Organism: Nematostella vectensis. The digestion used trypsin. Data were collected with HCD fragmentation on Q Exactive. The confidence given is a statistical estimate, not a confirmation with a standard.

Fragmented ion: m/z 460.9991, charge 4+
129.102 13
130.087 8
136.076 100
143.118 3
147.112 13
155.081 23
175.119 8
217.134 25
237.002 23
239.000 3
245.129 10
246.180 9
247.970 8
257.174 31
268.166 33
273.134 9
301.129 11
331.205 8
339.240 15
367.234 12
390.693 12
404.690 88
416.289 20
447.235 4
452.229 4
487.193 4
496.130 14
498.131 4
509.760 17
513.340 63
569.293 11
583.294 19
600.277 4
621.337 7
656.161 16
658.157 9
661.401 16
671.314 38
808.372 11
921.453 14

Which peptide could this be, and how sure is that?
- HYADLAHLPFYPGLVK [firm, 99%]

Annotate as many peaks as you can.
immonium Y (136.076), b7^2 (404.690), y5 (513.340), b6 (671.314), internal PGL (268.166), y5^2 (257.174), internal PF-CO (217.134), internal PG (155.081), y4 (416.289), b10^2 (583.294), b9^2 (509.760), b8 (921.453), y1-H2O (129.102), y1 (147.112), internal PGLV (367.234), b7 (808.372), b2 (301.129), internal PF (245.129), a2 (273.134), y2 (246.180), y1-NH3 (130.087), b5 (600.277), b4 (487.193), b8-H2O^2 (452.229)

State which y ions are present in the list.
y1, y2, y4 and y5.